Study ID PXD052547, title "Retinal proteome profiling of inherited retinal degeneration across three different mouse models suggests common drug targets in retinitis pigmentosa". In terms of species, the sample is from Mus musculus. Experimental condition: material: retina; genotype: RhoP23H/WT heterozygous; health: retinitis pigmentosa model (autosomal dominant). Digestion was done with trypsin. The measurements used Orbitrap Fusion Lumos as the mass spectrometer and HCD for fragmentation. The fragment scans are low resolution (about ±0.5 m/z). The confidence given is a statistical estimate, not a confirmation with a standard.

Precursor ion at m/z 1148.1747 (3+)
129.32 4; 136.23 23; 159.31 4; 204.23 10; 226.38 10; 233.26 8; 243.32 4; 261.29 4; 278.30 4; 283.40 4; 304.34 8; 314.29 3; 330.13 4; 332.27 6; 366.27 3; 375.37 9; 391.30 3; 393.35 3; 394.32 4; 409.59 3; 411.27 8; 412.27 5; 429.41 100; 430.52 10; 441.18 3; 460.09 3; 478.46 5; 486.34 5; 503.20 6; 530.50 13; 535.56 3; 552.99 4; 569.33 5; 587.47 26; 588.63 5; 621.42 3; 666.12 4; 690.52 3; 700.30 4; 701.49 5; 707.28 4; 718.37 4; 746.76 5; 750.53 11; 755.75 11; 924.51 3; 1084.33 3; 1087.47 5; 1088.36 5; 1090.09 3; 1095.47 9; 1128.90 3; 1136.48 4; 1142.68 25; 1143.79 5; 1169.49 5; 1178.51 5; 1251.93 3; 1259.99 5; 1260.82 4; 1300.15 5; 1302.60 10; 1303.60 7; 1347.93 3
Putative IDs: {"ASYSSGYQSHQGQQ[+0.9840]QPYNQSQYSSYGTPQGK": "20%", "ASYSSGYQSHQGQ[+0.9840]QQPYNQSQYSSYGTPQGK": "15%", "ASYSSGYQSHQ[+0.9840]GQQQPYNQSQYSSYGTPQGK": "15%", "ASYSSGYQSHQGQQQPYNQSQYSSYGTPQGK picked at isotope +1": "10%"}
Neutral mass: 3441.502 Da
Matched peaks, taking the likeliest candidate: 204.23 -> y(2), 332.27 -> y(3), 429.41 -> y(4), 530.50 -> y(5), 587.47 -> y(6), 750.53 -> y(7), 924.51 -> y(9), 1302.60 -> y(12), 1095.47 -> y(19)++, 1300.15 -> y(23)++, 159.31 -> b(2), 755.75 -> b(14)++, 129.32 -> y(1)-H2O, 314.29 -> y(3)-H2O, 411.27 -> y(4)-H2O, 304.34 -> b(3)-H2O, 391.30 -> b(4)-H2O, 136.23 -> imm Y, 430.52 -> y(4) M+1, 588.63 -> y(6) M+1